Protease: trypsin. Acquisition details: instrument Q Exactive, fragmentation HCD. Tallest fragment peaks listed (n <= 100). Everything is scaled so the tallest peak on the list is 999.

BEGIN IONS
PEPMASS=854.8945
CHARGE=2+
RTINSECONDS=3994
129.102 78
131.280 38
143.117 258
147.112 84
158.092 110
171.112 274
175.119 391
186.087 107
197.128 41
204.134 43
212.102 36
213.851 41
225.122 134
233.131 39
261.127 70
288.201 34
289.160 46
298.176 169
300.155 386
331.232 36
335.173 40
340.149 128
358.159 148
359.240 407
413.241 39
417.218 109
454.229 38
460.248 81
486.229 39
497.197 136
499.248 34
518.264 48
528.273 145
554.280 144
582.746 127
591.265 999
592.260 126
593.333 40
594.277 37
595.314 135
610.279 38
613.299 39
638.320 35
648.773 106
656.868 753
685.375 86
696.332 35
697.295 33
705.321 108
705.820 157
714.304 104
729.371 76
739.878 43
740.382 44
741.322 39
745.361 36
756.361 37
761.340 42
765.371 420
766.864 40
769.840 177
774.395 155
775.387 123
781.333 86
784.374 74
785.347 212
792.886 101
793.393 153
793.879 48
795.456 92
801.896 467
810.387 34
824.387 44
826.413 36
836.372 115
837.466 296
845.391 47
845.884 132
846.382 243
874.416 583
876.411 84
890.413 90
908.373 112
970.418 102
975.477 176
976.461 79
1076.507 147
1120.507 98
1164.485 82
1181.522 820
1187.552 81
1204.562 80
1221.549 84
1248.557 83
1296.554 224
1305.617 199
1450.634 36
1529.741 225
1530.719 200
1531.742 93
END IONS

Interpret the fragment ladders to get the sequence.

Given a precursor m/z of 854.8945 and a charge of 2+, the neutral mass equals 1707.774 Da.

Starting from water plus a proton (19.018), the y series reads from the C-terminus:
y1 175.119: +156.101 = R
y2 289.160: +114.041 = N
y3 417.218: +128.058 = Q
y4 554.280: +137.062 = H
y5 714.304: +160.024 = C(+57.02)
y6 785.347: +71.043 = A
y8 970.418: +185.071 = possibly A + N, or G + Q
y10 1181.522: +211.104 = possibly N + P
y11 1296.554: +115.032 = D
Final y -> MH+: 412.23 = an unresolved gap

From the N-terminus, the b series, with one proton (1.007) as its origin:
b2 171.112: +170.105 = possibly A + V, or G + L/I
b3 300.155: +129.043 = E
b4 413.241: +113.086 = L/I
b5 528.273: +115.032 = D

What the steps support is [gap 170.105]ELD[gap 211.104][gap 185.071]AC(cam)HQNR; they leave the rest open. I and L are not distinguished.

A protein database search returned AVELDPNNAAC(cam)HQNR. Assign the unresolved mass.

170.105 = AV (calculated 170.106)
211.104 = PN (calculated 211.096)
185.071 = NA (calculated 185.080)
Total: 1707.775 Da calculated, 1707.774 Da from the precursor.

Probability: 0.99
Fragment assignments:
ion	m/z
y10++	591.265
y10+	1181.522
y1+	175.119
b3+	300.155
b2+	171.112
a2+	143.117
p-NH3++	846.382
y11+	1296.554
y6+	785.347
y13++	769.840
y12++ 13C	705.820
internal ELD	358.159
b5+	528.273
y4+	554.280
p-H2O++	845.884
internal ELD-H2O	340.149
y10-NH3++	582.746
b8-NH3+	836.372
y1-NH3+	158.092
y3+	417.218
y12++	705.321
y11++	648.773
y5+	714.304
y8+	970.418
y10-NH3+	1164.485
y2+	289.160
y13-NH3++	761.340
b4+	413.241